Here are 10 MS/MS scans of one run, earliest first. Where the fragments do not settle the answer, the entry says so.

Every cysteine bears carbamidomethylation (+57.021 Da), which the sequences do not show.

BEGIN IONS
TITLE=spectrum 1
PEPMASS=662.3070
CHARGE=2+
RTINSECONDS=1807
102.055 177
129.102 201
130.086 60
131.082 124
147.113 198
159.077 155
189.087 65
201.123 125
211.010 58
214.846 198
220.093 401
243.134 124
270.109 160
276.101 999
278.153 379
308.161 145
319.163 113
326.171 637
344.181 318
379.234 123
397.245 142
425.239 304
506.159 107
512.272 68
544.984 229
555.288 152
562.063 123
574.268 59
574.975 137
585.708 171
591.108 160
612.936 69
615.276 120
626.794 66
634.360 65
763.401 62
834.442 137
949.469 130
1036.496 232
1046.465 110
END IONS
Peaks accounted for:
* 147.113 = y1
* 278.153 = y2
* 634.360 = y5
* 763.401 = y6
* 834.442 = y7
* 949.469 = y8
* 1036.496 = y9
* 626.794 = y11^2+
* 159.077 = b2
* 1046.465 = b10
* 129.102 = y1-H2O
* 130.086 = y1-NH3
* 574.268 = y10-H2O^2+
* 270.109 = b3-H2O
* 131.082 = a2
* 102.055 = imm. E
Peptide call: ASESDAEIKDMK, 99%
PTMs: none; Calculated monoisotopic mass: 1322.6024 Da; From protein: Cytospin-B (Specc1, Q5SXY1); Protein positions: 651-662

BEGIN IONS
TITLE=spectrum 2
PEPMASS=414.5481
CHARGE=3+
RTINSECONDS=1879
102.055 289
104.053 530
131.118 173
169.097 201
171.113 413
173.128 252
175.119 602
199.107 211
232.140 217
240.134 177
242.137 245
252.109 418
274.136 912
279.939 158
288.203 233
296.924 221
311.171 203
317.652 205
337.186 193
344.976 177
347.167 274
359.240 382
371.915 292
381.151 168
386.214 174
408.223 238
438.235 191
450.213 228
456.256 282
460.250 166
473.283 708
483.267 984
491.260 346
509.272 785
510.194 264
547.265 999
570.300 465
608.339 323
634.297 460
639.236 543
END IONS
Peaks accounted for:
* 175.119 = y1
* 450.213 = y3
* 547.265 = y4
* 274.136 = y4^2+
* 634.297 = y5
* 317.652 = y5^2+
* 199.107 = b2
* 438.235 = b5
* 509.272 = b6
* 608.339 = b7
* 386.214 = y3-CH4SO
* 483.267 = y4-CH4SO
* 242.137 = y4-CH4SO^2+
* 570.300 = y5-CH4SO
* 491.260 = b6-H2O
* 171.113 = a2
* 169.097 = internal-PA
* 240.134 = internal-PAA
* 311.171 = internal-PAAA
* 337.186 = internal-PPAA
* 408.223 = internal-PPAAA
* 104.053 = imm. M
Peptide call: TPPAAAVSPM(ox)QR, 99%
PTMs: oxidation on M10; Calculated monoisotopic mass: 1240.6234 Da; From protein: Cytospin-A (Specc1l, Q2KN98); Protein positions: 875-886
Looks chimeric with: NHEEEMNALR (3+, m/z 414.86): b2 252.109, y2 288.203, y3 359.240, b3 381.151, y4 473.283, b4 510.194, b5 639.236

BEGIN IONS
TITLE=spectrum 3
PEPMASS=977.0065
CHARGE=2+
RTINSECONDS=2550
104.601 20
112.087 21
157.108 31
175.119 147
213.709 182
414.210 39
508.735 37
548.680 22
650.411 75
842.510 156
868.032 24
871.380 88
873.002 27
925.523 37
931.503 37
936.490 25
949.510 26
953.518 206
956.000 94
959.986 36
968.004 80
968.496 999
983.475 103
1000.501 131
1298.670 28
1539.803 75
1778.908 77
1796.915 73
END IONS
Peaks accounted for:
* 175.119 = y1
* 1000.501 = y9
* 1298.670 = y12
* 1539.803 = y14
* 1796.915 = y16
* 414.210 = b3
* 953.518 = b8
* 1778.908 = b16
* 157.108 = y1-H2O
* 983.475 = y9-NH3
* 936.490 = b8-NH3
* 925.523 = a8
* 968.004 = parent-H2O^2+
* 968.496 = parent-NH3^2+
* 112.087 = imm. R-NH3
Peptide call: RQEQIQAVPIANCQAAR, 90%
PTMs: only the fixed ones; Calculated monoisotopic mass: 1952.0010 Da; From protein: Plectin (Plec, Q9QXS1); Protein positions: 1374-1390

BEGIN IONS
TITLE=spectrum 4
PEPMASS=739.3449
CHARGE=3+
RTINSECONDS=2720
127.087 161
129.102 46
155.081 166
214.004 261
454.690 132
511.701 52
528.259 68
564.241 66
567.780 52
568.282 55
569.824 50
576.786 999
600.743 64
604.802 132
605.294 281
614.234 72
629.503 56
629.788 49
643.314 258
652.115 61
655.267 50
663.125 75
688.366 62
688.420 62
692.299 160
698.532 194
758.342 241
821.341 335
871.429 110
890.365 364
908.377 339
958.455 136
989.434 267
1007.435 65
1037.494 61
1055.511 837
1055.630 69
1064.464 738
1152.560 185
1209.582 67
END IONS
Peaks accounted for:
* 643.314 = y6
* 758.342 = y7
* 871.429 = y8
* 958.455 = y9
* 1055.511 = y10
* 528.259 = y10^2+
* 1152.560 = y11
* 576.786 = y11^2+
* 1209.582 = y12
* 605.294 = y12^2+
* 564.241 = b5
* 692.299 = b6
* 821.341 = b7
* 908.377 = b8
* 454.690 = b8^2+
* 1007.435 = b9
* 1064.464 = b10
* 629.788 = b12^2+
* 129.102 = y1-H2O
* 568.282 = y5-H2O
* 1037.494 = y10-H2O
* 567.780 = y11-H2O^2+
* 890.365 = b8-H2O
* 989.434 = b9-H2O
* 127.087 = internal-GP-CO
* 155.081 = internal-GP
Peptide call: (pyro)-QLSHDQESVGPPSLDGQHSSK, 99%
PTMs: cyclisation to pyroglutamate on the N-terminus; Calculated monoisotopic mass: 2215.0142 Da; From protein: Rho GTPase-activating protein 21 (Arhgap21, Q6DFV3); Protein positions: 849-869

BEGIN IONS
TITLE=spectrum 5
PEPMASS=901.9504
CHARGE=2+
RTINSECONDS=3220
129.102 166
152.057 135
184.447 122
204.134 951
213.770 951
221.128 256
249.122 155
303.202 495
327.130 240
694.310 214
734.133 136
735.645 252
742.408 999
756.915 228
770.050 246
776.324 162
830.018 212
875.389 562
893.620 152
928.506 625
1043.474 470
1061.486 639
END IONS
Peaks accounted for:
* 204.134 = y2
* 303.202 = y3
* 742.408 = y7
* 928.506 = y9
* 249.122 = b2
* 776.324 = b7
* 875.389 = b8
* 1061.486 = b10
* 694.310 = b13^2+
* 129.102 = y1-H2O
* 1043.474 = b10-H2O
* 221.128 = a2
* 327.130 = internal-PND
Peptide call: TFSDSTHVSVPNDIVGK, 90%
PTMs: none; Calculated monoisotopic mass: 1801.8846 Da

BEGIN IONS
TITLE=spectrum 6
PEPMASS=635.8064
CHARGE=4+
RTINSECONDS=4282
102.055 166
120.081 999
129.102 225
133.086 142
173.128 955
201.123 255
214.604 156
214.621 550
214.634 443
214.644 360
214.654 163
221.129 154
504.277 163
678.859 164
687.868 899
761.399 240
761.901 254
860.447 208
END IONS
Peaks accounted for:
* 504.277 = y4
* 860.447 = y7
* 687.868 = y12^2+
* 761.399 = y13^2+
* 201.123 = b2
* 678.859 = y12-H2O^2+
* 173.128 = a2
* 102.055 = imm. E
* 120.081 = imm. F
* 761.901 = y13^2+ M+1
Peptide call: SLEDESQETFGSLEKENLESLR, 60% or something unlisted, 40%

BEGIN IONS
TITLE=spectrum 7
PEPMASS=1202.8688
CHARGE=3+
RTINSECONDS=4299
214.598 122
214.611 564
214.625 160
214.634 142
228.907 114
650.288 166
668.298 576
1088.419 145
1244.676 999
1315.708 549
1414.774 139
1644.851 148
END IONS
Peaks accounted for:
* 1244.676 = y12
* 1315.708 = y13
* 1414.774 = y14
* 1644.851 = y16
* 668.298 = b7
* 650.288 = b7-H2O
Peptide call: TADHTAAPTADGDDEEM(ox)M(ox)ATEVAPSSVVELTDLGK, 60% or something unlisted, 40%

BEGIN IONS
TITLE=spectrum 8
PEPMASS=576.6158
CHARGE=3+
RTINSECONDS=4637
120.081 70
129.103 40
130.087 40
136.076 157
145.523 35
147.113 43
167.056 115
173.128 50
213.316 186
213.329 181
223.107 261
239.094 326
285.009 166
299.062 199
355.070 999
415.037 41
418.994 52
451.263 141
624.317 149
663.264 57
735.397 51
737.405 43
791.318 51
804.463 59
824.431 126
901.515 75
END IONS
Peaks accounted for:
* 147.113 = y1
* 624.317 = y5
* 737.405 = y6
* 824.431 = y7
* 663.264 = b6
* 791.318 = b7
* 129.103 = y1-H2O
* 130.087 = y1-NH3
* 120.081 = imm. F
* 136.076 = imm. Y
Peptide call: DPYTGEQISLFQAMK, 90%
PTMs: none; Calculated monoisotopic mass: 1726.8236 Da; From protein: Plectin (Plec, Q9QXS1); Protein positions: 2923-2937

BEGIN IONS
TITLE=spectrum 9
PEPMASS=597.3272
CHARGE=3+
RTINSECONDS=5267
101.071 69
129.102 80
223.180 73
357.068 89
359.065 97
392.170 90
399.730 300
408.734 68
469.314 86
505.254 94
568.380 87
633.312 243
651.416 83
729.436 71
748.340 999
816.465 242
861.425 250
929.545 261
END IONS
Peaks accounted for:
* 392.170 = y3
* 505.254 = y4
* 633.312 = y5
* 748.340 = y6
* 861.425 = y7
* 469.314 = b4
* 568.380 = b5
* 816.465 = b7
* 408.734 = b7^2+
* 929.545 = b8
* 651.416 = b6-H2O
* 399.730 = b7-H2O^2+
* 101.071 = imm. Q
Peptide call: KNLLVTM(ox)LIDQLCGR, 99%
PTMs: oxidation on M7; Calculated monoisotopic mass: 1788.9590 Da; From protein: Acetyl-CoA carboxylase 1 (Acaca, Q5SWU9); Protein positions: 1036-1050

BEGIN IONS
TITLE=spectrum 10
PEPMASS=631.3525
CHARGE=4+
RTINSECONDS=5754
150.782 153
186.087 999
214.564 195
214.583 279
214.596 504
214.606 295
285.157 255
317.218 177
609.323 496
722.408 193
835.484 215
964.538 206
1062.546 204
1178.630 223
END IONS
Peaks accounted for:
* 317.218 = y3
* 609.323 = y5
* 722.408 = y6
* 964.538 = y8
* 1178.630 = y10
* 186.087 = b2
* 285.157 = b3
Peptide call: GQVLPAHTLLNTVDVELIYEGIK, 90%
PTMs: none; Calculated monoisotopic mass: 2521.3792 Da; From protein: Acetyl-CoA carboxylase 1 (Acaca, Q5SWU9); Protein positions: 657-679

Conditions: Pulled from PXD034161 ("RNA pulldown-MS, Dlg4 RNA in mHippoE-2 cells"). The sample is from Mus musculus. Sample details: strain: mHippoE-2; material: hippocampal cell line lysate; extract: RNA pulldown, streptavidin-agarose, biotin elution. Peptides were generated by digestion with trypsin. Mass spectrometer: Q Exactive HF.